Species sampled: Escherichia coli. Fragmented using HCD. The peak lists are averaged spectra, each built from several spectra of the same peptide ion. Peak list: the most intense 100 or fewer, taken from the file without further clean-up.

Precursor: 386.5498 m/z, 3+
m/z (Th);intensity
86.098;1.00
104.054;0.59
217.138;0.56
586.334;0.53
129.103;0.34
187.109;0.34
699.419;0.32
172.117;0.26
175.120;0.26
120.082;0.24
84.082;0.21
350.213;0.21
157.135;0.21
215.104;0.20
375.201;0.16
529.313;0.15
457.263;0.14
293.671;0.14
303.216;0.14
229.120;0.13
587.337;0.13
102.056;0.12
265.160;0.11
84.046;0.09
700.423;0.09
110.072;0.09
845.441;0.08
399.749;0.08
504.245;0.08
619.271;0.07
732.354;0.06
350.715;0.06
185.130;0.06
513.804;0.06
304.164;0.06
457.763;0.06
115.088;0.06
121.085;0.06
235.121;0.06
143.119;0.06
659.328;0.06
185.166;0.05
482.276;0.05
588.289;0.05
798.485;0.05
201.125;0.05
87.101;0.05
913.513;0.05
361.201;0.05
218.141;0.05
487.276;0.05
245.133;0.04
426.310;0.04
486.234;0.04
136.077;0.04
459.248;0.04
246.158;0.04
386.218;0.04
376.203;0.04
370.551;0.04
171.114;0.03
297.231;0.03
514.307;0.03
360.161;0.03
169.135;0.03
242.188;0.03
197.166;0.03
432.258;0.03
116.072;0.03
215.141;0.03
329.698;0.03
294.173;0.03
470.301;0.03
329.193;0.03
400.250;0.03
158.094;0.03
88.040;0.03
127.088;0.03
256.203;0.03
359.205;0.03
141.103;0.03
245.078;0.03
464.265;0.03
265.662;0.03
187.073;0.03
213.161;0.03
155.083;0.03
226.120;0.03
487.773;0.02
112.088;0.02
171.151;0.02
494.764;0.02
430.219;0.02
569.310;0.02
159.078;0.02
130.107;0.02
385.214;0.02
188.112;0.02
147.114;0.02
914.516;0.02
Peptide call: MIDVLGPEKR
Conf.: 99%
Modified residues: none; Calculated monoisotopic mass: 1156.6274 Da; Order taken from the database: none
Peak identities: 86.098: immonium L/I | 104.054: immonium M | 217.138: a2+ | 586.334: y5+ | 187.109: DV-CO internal | 699.419: y6+ | 175.120: y1+ | 84.082: immonium K-NH3 | 350.213: y6++ | 215.104: DV internal | 529.313: y4+ | 457.263: y8++ | 293.671: y5++ | 303.216: y2+ | 229.120: ID internal | 587.337: y5+ iso1 | 102.056: immonium E | 265.160: y4++ | 84.046: immonium E-H2O | 700.423: y6+ iso1 | 399.749: y7++ | 350.715: y6++ iso1 | 513.804: y9++ | 457.763: y8++ iso1 | 143.119: LG-CO internal | 185.166: VL-CO internal | 798.485: y7+ | 201.125: ID-CO internal | 87.101: immonium L/I iso1 | 913.513: y8+ | 218.141: a2+ iso1 | 245.133: b2+ | 171.114: LG internal | 514.307: y9++ iso1 | 360.161: b3+ | 432.258: y3+ | 294.173: y5++ iso1 | 400.250: y7++ iso1 | 158.094: y1-NH3+ | 88.040: immonium D | 127.088: GP-CO internal | 265.662: y4++ iso1 | 213.161: VL internal | 155.083: GP internal | 112.088: immonium R-NH3 | 569.310: y5-NH3+ | 385.214: DVLG internal | 188.112: DV-CO internal iso1 | 914.516: y8+ iso1